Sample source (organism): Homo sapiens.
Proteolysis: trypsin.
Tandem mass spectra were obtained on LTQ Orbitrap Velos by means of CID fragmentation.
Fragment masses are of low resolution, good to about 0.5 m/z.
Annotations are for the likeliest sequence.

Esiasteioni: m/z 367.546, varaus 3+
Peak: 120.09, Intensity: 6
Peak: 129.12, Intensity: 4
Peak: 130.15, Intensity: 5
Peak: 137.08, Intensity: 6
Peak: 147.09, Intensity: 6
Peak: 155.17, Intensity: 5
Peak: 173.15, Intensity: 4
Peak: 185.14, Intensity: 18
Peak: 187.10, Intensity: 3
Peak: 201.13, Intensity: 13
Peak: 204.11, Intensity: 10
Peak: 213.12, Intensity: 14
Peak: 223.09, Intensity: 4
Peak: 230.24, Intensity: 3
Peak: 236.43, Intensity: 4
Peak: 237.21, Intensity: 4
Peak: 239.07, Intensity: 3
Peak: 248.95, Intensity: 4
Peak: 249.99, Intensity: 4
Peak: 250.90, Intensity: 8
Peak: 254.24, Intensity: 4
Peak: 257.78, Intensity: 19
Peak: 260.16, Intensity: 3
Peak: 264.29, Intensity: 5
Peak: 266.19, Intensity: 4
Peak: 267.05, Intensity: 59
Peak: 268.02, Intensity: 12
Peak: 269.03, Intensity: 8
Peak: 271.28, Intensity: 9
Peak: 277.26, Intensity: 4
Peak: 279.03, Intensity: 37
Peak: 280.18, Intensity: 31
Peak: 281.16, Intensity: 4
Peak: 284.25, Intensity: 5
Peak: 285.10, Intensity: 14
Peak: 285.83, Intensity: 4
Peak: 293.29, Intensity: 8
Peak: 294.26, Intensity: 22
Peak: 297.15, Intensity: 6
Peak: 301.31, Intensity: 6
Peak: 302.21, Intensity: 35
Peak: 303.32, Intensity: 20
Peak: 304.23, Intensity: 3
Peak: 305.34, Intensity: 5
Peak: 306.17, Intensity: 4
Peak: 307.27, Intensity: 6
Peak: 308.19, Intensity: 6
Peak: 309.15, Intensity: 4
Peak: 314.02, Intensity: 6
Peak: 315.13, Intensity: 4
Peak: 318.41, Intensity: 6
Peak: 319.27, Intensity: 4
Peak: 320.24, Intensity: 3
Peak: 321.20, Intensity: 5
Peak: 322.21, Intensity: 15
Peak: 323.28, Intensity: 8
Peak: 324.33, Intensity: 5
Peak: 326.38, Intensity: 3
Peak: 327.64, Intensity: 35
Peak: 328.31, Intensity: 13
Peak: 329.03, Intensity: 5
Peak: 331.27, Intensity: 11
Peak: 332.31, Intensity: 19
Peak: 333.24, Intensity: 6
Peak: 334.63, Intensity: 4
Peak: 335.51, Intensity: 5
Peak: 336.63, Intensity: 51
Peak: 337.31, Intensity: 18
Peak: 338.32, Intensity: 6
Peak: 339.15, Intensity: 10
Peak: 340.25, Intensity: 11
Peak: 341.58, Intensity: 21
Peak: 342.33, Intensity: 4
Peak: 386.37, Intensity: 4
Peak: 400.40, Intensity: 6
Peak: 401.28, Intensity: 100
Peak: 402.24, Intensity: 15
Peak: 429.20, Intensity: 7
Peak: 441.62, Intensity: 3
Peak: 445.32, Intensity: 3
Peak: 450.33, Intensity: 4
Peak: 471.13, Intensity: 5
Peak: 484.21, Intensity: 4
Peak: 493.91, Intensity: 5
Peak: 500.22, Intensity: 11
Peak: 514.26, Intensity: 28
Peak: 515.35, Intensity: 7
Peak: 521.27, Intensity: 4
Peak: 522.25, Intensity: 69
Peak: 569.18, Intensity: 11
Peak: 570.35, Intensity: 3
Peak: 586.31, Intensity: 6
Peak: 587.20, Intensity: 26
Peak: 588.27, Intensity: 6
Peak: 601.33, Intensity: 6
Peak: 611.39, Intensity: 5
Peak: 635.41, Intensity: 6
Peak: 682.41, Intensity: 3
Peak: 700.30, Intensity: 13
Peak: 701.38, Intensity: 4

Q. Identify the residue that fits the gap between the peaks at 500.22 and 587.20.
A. A residue mass of 87.03, that of serine (S), matches the observed gap of 86.98.

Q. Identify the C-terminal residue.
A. Lysine [K].

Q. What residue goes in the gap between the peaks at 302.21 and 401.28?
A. They sit 99.07 apart, and that matches valine (V) (residue mass 99.07).

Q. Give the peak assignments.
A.
* 401.28 = y3
* 336.63 = y6²⁺
* 302.21 = y2
* 514.26 = y4
* 587.20 = b5
* 294.26 = b5²⁺
* 341.58 = b6-H2O²⁺
* 257.78 = y4²⁺
* 402.24 = y3+i
* 285.10 = y2-NH3 or b5-H2O²⁺
* 700.30 = b6
* 201.13 = y3²⁺
* 569.18 = b5-H2O
* 500.22 = b4
* 429.20 = b3
* 515.35 = y4+i
* 588.27 = b5+i
* 601.33 = y5
* 701.38 = b6+i
* 570.35 = b5-H2O+i

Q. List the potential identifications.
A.
- FR(+10.01)DASLVFK(+8.01), firm, 99%

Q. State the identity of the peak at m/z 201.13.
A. m/z 201.13: y3²⁺, the last 3 residues (VFK), charge 2+.